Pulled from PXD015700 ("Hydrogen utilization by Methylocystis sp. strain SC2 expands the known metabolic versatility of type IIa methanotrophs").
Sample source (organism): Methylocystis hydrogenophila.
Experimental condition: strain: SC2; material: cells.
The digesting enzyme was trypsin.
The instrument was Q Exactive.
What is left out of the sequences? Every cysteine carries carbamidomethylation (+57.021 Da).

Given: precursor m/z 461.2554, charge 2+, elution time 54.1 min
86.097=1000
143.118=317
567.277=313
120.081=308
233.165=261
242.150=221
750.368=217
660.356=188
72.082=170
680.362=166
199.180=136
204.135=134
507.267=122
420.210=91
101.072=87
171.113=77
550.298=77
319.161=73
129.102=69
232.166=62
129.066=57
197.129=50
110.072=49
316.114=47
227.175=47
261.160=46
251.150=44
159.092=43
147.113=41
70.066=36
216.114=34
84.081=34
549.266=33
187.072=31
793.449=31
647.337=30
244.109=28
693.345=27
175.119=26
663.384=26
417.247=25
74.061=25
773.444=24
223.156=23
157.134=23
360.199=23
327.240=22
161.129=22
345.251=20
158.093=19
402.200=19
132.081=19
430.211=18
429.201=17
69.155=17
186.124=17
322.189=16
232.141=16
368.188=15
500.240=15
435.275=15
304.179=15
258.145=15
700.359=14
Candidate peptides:
1. GALIFTDGK: 99%
Modified residues: none; Error: -0.5 ppm; Bond coverage: 7 of 8; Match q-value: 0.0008; Order not shown by the fragments: G1-A2
Peaks accounted for:
86.097=1000 <immonium L/I>
143.118=317 <unknown>
567.277=313 <y5>
120.081=308 <immonium F>
233.165=261 <internal IF-CO>
242.150=221 <b3>
750.368=217 <unknown>
660.356=188 <unknown>
72.082=170 <unknown>
680.362=166 <y6>
199.180=136 <internal LI-CO>
204.135=134 <y2>
507.267=122 <unknown>
420.210=91 <y4>
101.072=87 <a2>
171.113=77 <unknown>
550.298=77 <unknown>
319.161=73 <y3>
129.102=69 <y1-H2O>
232.166=62 <unknown>
129.066=57 <b2>
197.129=50 <unknown>
110.072=49 <unknown>
316.114=47 <unknown>
227.175=47 <internal LI>
261.160=46 <internal IF>
251.150=44 <unknown>
159.092=43 <unknown>
147.113=41 <y1>
70.066=36 <unknown>
216.114=34 <unknown>
84.081=34 <immonium K-NH3>
549.266=33 <y5-H2O>
187.072=31 <unknown>
793.449=31 <y7>
647.337=30 <unknown>
244.109=28 <unknown>
693.345=27 <unknown>
175.119=26 <unknown>
663.384=26 <unknown>
417.247=25 <unknown>
74.061=25 <immonium T>
773.444=24 <unknown>
223.156=23 <unknown>
157.134=23 <unknown>
360.199=23 <unknown>
327.240=22 <unknown>
161.129=22 <unknown>
345.251=20 <unknown>
158.093=19 <unknown>
402.200=19 <y4-H2O>
132.081=19 <unknown>
430.211=18 <unknown>
429.201=17 <unknown>
69.155=17 <unknown>
186.124=17 <y2-H2O>
322.189=16 <unknown>
232.141=16 <unknown>
368.188=15 <unknown>
500.240=15 <unknown>
435.275=15 <unknown>
304.179=15 <unknown>
258.145=15 <unknown>
700.359=14 <unknown>